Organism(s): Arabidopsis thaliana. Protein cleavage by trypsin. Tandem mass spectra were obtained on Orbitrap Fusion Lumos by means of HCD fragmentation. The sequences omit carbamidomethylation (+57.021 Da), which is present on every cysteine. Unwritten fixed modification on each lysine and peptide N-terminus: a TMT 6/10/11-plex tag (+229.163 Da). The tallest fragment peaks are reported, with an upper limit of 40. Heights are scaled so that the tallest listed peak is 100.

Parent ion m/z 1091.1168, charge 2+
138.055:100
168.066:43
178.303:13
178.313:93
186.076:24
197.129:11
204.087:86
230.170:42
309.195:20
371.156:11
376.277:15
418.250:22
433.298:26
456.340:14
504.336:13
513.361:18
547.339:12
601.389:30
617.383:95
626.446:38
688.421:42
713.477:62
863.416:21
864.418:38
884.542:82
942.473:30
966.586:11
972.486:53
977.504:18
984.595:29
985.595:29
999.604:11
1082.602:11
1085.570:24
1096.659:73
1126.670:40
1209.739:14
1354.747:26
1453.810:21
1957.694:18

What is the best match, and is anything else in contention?
STPVNEDIPPLLEGGGK, near certain, 99%

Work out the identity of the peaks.
230.170 -> intact tag, 376.277 -> y1, 418.250 -> b2, 433.298 -> y2, 547.339 -> y4, 884.542 -> y7-H2O, 972.486 -> b7, 999.604 -> y8, 1082.602 -> p-NH3(2+), 1085.570 -> b8, 1096.659 -> y9, 1209.739 -> y10, 1453.810 -> y12

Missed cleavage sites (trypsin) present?
Count: 0.

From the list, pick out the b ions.
b2, b7 and b8.

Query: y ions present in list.
y1, y2, y4, y8, y9, y10 and y12.

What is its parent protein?
Villin-3 (VLN3, O81645), residues 377 to 393; it is shared, with other genes numbering 5.